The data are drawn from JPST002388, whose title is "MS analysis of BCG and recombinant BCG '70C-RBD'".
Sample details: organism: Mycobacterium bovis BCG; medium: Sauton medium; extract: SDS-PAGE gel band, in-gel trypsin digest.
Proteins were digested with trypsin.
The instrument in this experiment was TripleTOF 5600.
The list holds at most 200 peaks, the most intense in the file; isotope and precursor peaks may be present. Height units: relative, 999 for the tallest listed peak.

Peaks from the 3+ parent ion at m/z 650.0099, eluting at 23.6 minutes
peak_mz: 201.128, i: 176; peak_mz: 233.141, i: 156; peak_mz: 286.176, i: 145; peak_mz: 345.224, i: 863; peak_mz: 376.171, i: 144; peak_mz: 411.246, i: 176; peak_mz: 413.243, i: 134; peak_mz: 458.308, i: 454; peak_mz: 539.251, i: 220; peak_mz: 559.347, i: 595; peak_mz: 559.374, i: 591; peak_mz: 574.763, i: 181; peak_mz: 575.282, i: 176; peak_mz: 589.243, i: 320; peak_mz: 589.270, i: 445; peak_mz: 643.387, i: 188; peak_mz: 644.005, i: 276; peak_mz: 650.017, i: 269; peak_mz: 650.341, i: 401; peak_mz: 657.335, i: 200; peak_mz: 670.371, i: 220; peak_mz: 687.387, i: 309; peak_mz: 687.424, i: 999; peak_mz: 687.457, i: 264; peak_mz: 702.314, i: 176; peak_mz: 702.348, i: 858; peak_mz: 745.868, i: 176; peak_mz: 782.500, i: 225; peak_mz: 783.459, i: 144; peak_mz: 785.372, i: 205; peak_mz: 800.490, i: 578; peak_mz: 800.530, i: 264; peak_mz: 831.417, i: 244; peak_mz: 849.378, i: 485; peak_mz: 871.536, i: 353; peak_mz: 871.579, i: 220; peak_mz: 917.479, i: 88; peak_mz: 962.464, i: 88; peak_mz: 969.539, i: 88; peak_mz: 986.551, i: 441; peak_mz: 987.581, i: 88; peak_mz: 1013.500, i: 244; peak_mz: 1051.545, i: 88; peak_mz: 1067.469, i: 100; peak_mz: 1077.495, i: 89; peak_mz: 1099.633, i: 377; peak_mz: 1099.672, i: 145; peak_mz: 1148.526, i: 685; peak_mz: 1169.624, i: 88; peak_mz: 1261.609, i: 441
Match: SRDTELM(ox)LDALQTLGLR
P(correct): 0.99
Other possibilities: n/a
Modifications: oxidation on M7
Formula: C81H142N24O29S
Monoisotopic mass: 1947.0095 Da
Share of listed intensity explained: 59%
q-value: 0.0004
Order taken from the database: S1-L6, G15-R17
Fragment ions: 687.424 -> y6; 345.224 -> y3; 702.348 -> b6; 1148.526 -> b10; 559.347 -> y5; 800.490 -> y7; 849.378 -> b7; 458.308 -> y4; 1261.609 -> b11; 986.551 -> y9; 1099.633 -> y10; 871.536 -> y8; 644.005 -> parent-H2O^3; 782.500 -> y7-H2O; 539.251 -> b9^2; 574.763 -> b10^2; 745.868 -> b13^2; 783.459 -> y7-NH3; 413.243 -> LDAL internal; 1077.495 -> b9; 962.464 -> b8; 969.539 -> y9-NH3